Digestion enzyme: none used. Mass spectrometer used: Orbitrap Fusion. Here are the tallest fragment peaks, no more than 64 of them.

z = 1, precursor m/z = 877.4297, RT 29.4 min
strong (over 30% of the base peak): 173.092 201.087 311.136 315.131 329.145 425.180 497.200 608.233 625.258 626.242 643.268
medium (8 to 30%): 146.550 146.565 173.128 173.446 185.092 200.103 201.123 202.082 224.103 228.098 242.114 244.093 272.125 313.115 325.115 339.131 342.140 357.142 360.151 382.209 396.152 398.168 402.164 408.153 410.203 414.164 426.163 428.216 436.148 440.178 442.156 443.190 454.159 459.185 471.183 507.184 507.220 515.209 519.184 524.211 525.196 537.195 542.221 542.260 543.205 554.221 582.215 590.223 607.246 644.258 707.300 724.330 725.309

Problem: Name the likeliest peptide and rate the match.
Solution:
- AENSGTTVV 98%

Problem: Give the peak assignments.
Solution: a2 = 173.092, b2 = 201.087, b3 = 315.131, int. NSGT = 360.151, b4 = 402.164, b5-NH3 = 442.156, b5 = 459.185, b6-H2O = 542.221, b6-NH3 = 543.205, b7-H2O = 643.268, b7-NH3 = 644.258

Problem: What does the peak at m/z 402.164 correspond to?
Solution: m/z 402.164 = b4; the first 4 residues (AENS), charge 1+.